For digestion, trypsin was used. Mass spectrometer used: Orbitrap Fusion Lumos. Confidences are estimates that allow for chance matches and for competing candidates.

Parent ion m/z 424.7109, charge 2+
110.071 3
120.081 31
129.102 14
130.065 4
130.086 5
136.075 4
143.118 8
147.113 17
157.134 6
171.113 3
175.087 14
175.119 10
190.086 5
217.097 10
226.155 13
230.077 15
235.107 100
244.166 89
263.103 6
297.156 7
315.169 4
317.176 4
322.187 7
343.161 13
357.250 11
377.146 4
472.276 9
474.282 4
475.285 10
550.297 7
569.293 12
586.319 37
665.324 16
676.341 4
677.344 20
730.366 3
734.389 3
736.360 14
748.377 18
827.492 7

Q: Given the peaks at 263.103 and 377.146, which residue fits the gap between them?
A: Measured gap 114.043 versus residue mass 114.043: a match to asparagine (N).

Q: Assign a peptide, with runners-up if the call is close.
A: DFNDLPK - 99%

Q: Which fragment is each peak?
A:
y1	147.113
y2	244.166
y3	357.250
y4	472.276
y5	586.319
b2	263.103
b3	377.146
y1-H2O	129.102
y1-NH3	130.086
y2-H2O	226.155
y5-NH3	569.293
a2	235.107
int. ND	230.077
int. NDL	343.161
imm F	120.081